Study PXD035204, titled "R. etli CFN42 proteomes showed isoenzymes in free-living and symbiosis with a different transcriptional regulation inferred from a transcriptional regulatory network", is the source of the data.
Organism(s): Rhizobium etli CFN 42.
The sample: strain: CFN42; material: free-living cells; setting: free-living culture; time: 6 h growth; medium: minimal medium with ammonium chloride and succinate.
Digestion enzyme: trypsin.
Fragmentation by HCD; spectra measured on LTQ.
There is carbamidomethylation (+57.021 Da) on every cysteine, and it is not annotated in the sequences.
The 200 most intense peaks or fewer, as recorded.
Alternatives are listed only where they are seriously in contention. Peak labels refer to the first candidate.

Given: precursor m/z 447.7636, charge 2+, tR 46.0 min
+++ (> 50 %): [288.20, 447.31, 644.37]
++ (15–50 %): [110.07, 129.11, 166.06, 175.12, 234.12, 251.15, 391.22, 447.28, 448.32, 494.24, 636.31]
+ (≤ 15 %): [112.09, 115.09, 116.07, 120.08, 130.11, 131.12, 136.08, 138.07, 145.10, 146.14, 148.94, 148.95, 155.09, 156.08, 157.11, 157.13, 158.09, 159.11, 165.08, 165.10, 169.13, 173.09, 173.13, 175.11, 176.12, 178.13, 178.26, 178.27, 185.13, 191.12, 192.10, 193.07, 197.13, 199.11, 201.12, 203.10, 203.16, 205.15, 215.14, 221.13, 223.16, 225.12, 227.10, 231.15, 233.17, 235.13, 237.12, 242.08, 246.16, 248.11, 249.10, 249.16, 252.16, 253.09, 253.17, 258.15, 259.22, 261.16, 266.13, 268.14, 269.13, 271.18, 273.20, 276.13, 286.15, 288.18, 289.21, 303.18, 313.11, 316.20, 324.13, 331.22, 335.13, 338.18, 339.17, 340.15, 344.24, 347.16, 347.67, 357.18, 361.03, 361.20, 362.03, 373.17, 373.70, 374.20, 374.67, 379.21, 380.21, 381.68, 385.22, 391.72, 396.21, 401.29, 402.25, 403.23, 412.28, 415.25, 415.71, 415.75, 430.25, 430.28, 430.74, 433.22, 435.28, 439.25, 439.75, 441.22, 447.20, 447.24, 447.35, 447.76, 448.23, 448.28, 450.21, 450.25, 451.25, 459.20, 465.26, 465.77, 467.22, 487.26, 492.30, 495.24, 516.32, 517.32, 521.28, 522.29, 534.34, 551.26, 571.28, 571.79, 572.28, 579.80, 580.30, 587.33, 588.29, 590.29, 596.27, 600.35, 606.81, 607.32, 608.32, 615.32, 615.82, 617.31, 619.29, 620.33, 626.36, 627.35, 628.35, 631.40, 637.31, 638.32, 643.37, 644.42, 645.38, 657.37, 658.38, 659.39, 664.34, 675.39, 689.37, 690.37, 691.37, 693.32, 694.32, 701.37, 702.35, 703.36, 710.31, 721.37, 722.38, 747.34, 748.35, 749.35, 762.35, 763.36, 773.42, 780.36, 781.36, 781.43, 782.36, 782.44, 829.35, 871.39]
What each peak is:
175.12: y1 +R
288.20: y2 +I
403.23: y3 +D
516.32: y4 +L
644.37: y5 +Q
781.43: y6 +H
391.22: y6 2+
251.15: b2 +LH
379.21: b3 +Q
492.30: b4 +L
607.32: b5 +D
157.11: y1-H2O
158.09: y1-NH3
271.18: y2-NH3
385.22: y3-H2O
626.36: y5-H2O
627.35: y5-NH3
361.20: b3-H2O
590.29: b5-NH3
223.16: a2
439.25: parent-NH3 2+
447.76: parent 2+
266.13: internal HQ
357.18: internal QLD
494.24: internal HQLD
110.07: H immonium
112.09: R-NH3 immonium
176.12: y1 iso1
252.16: b2 iso1
289.21: y2 iso1
380.21: b3 iso1
391.72: y6 2+ iso1
495.24: internal HQLD iso1
517.32: y4 iso1
608.32: b5 iso1
628.35: y5-NH3 iso1
645.38: y5 iso1
782.44: y6 iso1
Leading candidate: LHQLDIR (highly likely, 95%); else IHQLDLR (less likely, 5%)
These differ only by I and L, which have the same mass.
Chemical formula: C39H67N13O11 | Calculated mass: 893.5083 Da | Error: +4.9 ppm | Bond coverage: 6 of 6 | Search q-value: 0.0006 | Protein match: Agmatinase protein (speB1, Q2K9W6) | Organism: Rhizobium etli | Precursor neutral mass: 893.513 Da | Residues the ladder does not order: none